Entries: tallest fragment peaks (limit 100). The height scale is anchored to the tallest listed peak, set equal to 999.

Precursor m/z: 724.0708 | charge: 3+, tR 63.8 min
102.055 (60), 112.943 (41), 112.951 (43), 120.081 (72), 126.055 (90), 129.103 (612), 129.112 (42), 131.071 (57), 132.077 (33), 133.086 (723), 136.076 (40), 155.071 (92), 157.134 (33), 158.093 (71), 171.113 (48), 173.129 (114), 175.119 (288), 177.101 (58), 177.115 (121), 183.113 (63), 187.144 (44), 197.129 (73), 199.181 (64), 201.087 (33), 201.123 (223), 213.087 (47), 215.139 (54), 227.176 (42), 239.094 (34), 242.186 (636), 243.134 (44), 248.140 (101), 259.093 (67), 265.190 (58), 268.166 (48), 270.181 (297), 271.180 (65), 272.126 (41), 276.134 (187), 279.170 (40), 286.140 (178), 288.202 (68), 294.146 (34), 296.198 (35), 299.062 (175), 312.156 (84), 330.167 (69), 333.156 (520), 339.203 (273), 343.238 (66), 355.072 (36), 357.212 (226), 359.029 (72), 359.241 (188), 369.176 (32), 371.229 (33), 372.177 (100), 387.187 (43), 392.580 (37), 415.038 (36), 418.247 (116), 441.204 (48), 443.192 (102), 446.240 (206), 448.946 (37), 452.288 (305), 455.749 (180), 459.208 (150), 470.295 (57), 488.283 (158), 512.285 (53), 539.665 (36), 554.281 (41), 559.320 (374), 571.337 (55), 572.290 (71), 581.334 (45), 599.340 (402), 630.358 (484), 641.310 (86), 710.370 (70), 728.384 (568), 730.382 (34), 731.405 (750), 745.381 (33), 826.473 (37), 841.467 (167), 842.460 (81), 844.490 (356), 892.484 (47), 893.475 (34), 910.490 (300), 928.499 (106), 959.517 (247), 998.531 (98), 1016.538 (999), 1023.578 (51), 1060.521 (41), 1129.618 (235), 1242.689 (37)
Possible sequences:
* (cam)-VLSLEELSLLGDLTAAEALR: 0.75
Neutral mass: 2169.191 Da
Ion assignments: y10 1016.538; y7 731.405; a2 242.186; a1 129.103; b6 728.384; y6 630.358; b5 599.340; y5 559.320; y8 844.490; b4-H2O 452.288; b8-H2O 910.490; b2 270.181; y1 175.119; b3-H2O 339.203; y9 959.517; y11 1129.618; b3 357.212; int. LS 201.123; y3 359.241; int. LGD 286.140; b7 841.467; y4 488.283; int. SLEE 459.208; int. LS-CO 173.129; b8 928.499; int. LEE 372.177; y10-H2O 998.531; int. SLE-H2O 312.156; int. LT-H2O 197.129; y1-NH3 158.093; b6-H2O 710.370; int. SLE 330.167; y2 288.202; int. EE 259.093; y2-NH3 271.180; int. LL-CO 199.181; int. LS-H2O 183.113; imm E 102.055; b4 470.295; int. LT 215.139; b9-H2O 1023.578; int. LG 171.113; b5-H2O 581.334; int. LT-CO 187.144; int. LE 243.134; int. GDLT 387.187; int. LL 227.176; imm R 129.112; int. AAE 272.126; y8-H2O 826.473; int. AE 201.087; int. SLLG 371.229

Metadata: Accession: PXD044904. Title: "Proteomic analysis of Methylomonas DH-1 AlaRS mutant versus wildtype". Material from Methylomonas sp. was analysed. Cell lysate proteins (100 µg) in TEAB reduced with DTT, alkylated with IAA, trypsin-digested, desalted on Oasis HLB; nanoLC on PepMap C18 50 cm, 130 min gradient; Q Exactive Plus positive mode, data-dependent top 12. Recorded for this sample: strain: DH-1; material: cells; medium: nitrate mineral salts medium with 20% methane. Digestion: trypsin. Note that the data were acquired on Q Exactive Plus with HCD fragmentation.